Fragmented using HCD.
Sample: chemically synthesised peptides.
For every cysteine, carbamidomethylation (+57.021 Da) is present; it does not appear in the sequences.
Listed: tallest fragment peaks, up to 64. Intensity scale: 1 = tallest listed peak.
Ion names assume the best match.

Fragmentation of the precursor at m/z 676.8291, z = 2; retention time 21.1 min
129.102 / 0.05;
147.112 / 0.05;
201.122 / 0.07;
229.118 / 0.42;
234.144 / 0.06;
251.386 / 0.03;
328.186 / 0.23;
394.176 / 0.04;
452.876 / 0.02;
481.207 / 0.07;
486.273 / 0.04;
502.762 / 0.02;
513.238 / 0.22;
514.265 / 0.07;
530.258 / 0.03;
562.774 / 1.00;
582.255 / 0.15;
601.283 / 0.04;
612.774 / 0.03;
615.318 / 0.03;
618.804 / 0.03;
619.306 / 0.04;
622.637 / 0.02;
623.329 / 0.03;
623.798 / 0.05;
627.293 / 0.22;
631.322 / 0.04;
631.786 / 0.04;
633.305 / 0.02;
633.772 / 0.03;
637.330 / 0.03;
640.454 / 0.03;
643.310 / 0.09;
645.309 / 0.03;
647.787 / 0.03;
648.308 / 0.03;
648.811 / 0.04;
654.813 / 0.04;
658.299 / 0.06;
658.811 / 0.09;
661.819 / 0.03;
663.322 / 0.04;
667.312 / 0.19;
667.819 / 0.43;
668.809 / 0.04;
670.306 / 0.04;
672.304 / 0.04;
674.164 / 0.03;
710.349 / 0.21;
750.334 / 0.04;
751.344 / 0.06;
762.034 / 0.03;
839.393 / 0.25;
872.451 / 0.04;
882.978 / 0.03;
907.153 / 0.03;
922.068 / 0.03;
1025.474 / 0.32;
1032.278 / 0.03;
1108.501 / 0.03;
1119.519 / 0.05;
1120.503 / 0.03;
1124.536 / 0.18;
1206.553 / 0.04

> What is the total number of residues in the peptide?
Residue count: 11.

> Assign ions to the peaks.
y(1) = 147.112 | y(2) = 234.144 | y(3) = 394.176 | y(4) = 481.207 | y(5) = 582.255 | y(6) = 710.349 | y(7) = 839.393 | y(8) = 1025.474 | y(8)^2+ = 513.238 | y(9) = 1124.536 | y(9)^2+ = 562.774 | y(10)^2+ = 627.293 | b(2) = 229.118 | b(3) = 328.186 | b(4) = 514.265 | b(5) = 643.310 | b(7) = 872.451 | b(9) = 1119.519 | b(10) = 1206.553 | y(1)-H2O = 129.102 | a(2) = 201.122 | a(4) = 486.273 | precursor-H2O^2+ = 667.819

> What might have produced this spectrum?
VEVWEKTSCSK - 99%

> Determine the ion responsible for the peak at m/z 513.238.
m/z 513.238 is labelled y(8)^2+, which refers to the last 8 residues (WEKTSCSK), charge 2+.

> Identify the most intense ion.
It is y(9)^2+ at m/z 562.774: the last 9 residues (VWEKTSCSK), charge 2+.

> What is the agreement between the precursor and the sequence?
The error is -0.4 ppm relative to the theoretical m/z of 676.8294.